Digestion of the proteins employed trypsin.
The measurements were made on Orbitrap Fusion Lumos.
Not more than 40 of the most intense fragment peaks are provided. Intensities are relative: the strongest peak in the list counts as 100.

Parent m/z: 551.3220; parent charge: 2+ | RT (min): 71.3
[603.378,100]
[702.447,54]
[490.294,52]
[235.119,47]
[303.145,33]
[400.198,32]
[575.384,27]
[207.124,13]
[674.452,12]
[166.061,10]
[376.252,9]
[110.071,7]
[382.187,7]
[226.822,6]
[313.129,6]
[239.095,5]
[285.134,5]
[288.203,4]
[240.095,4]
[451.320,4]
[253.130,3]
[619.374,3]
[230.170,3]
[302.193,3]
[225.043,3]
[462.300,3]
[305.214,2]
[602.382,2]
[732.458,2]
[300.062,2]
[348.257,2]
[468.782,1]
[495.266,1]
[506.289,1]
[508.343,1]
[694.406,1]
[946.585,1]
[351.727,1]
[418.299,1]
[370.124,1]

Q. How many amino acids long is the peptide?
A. 7 residues.

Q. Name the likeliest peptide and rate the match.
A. (tmtpro)-ANLVPHF
How sure: 99%

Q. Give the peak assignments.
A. {"H immonium": 110.071, "int. PH-CO": 207.124, "int. PH": 235.119, "y2-H2O": 285.134, "y2": 303.145, "intact tag": 305.214, "a1": 348.257, "b1": 376.252, "y3-H2O": 382.187, "y3": 400.198, "a2": 462.300, "b6++": 468.782, "b2": 490.294, "a3": 575.384, "b3": 603.378, "a4": 674.452, "b4": 702.447}

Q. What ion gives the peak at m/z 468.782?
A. The peak at m/z 468.782 comes from b6++, that is, the first 6 residues (ANLVPH), charge 2+.